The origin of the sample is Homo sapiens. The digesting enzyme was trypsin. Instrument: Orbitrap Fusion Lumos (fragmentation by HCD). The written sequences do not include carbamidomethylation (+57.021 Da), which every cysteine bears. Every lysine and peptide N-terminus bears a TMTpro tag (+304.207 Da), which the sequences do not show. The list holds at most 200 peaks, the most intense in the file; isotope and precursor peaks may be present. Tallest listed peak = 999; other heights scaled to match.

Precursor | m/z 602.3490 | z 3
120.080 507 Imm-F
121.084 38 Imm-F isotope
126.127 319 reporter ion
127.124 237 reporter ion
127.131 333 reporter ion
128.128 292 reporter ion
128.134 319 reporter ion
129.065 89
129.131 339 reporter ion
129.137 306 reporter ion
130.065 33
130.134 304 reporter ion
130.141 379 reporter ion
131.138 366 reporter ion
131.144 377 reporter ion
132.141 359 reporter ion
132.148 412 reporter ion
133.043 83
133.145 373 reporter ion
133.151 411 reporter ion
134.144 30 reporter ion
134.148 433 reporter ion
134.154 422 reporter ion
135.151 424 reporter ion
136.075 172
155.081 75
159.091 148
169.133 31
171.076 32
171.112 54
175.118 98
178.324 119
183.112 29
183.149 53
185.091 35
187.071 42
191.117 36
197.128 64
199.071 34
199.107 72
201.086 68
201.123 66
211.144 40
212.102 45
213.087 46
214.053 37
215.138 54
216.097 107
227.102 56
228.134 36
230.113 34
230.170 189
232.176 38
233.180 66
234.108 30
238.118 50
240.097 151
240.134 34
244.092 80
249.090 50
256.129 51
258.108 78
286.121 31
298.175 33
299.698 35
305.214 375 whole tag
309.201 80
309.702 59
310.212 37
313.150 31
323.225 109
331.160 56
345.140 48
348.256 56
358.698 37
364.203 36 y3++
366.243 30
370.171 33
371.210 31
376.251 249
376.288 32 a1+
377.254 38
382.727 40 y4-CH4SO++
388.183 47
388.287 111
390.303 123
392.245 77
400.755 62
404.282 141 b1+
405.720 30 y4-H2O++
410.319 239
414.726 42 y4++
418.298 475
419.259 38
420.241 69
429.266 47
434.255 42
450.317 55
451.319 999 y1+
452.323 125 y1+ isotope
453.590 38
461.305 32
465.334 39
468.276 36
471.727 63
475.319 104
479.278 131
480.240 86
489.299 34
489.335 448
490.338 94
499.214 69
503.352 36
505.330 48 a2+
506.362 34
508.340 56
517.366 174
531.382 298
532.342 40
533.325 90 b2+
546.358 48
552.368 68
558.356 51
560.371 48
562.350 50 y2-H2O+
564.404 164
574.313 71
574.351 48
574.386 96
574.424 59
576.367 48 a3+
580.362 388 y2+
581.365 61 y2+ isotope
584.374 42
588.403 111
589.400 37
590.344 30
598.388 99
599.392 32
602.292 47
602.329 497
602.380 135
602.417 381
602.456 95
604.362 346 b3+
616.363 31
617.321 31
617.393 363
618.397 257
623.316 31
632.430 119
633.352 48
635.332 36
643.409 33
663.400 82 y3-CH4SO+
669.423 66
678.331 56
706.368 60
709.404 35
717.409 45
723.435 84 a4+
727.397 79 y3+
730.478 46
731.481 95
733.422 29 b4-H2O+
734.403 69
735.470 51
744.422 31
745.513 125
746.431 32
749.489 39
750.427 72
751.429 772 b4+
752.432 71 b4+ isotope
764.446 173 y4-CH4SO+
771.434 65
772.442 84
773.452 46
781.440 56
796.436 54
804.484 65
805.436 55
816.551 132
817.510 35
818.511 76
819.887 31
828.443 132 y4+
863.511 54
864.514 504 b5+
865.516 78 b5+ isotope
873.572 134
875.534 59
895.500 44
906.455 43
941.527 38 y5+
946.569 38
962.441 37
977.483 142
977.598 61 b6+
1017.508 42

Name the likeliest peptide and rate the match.
#1 VEAFLITM(ox)EK (99%)